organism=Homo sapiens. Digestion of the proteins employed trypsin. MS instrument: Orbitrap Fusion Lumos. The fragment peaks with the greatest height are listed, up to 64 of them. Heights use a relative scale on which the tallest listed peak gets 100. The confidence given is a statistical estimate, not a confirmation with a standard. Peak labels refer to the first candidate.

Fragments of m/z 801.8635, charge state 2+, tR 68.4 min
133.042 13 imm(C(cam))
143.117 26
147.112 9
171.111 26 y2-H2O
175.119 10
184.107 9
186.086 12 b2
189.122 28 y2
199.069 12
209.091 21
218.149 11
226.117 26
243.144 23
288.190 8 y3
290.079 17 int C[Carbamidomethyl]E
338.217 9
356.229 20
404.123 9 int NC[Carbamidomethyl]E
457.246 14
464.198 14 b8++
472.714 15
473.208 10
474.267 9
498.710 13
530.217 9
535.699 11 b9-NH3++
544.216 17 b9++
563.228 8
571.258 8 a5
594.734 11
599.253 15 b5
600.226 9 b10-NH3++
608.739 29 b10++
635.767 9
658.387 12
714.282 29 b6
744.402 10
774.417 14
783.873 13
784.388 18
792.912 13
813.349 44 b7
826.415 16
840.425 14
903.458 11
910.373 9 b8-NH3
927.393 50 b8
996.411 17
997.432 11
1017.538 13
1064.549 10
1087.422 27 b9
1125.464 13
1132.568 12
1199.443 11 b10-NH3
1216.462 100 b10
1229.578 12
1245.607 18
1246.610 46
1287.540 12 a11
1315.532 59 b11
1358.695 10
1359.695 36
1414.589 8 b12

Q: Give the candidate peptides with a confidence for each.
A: ANEFHDVNC[Carbamidomethyl]EVVAV (prob. 0.99)

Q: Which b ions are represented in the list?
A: b2, b5, b6, b7, b8, b9, b10, b11 and b12.

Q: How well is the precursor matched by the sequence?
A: Theoretical m/z 801.8645; mass error -1.2 ppm.

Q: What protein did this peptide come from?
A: Thioredoxin-dependent peroxide reductase, mitochondrial (PRDX3, P30048), residues 119 to 132.